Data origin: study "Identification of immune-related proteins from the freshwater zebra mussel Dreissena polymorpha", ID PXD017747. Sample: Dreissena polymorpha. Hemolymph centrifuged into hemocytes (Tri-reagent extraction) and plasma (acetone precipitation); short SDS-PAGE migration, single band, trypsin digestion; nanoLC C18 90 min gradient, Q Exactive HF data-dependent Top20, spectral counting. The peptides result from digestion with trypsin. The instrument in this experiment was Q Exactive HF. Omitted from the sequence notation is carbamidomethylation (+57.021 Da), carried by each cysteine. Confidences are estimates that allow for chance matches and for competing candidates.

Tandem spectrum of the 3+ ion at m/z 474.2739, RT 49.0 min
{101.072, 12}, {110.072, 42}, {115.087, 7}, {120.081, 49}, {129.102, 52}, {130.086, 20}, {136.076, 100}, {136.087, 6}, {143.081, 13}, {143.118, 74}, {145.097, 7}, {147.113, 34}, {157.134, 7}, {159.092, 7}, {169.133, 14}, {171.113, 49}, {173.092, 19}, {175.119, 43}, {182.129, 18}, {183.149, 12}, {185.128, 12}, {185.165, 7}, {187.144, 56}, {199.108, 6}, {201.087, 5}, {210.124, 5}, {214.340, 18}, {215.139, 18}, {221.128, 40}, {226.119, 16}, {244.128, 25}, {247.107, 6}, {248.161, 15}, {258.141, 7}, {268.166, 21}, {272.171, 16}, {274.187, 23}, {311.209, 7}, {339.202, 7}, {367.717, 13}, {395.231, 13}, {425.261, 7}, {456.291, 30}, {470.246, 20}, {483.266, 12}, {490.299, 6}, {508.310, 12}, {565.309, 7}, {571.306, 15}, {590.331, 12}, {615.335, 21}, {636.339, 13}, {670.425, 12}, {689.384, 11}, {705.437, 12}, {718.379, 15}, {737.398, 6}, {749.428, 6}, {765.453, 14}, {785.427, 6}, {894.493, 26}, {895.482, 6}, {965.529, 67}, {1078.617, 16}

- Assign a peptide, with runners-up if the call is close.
  VAATIAEEKLFTK
Confidence: 99%

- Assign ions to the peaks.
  {"143.118": "a2+", "965.529": "y8+", "129.102": "y1-H2O+", "171.113": "b2+", "120.081": "immonium F", "147.113": "y1+", "894.493": "y7+", "244.128": "internal-AAT", "130.086": "y1-NH3+", "226.119": "internal-AAT-H2O", "1078.617": "y9+", "248.161": "y2+", "765.453": "y6+", "395.231": "y3+", "508.310": "y4+", "590.331": "y10++", "483.266": "y8++", "895.482": "b9-H2O+", "490.299": "y4-H2O+"}

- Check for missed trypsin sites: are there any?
  1, after K9.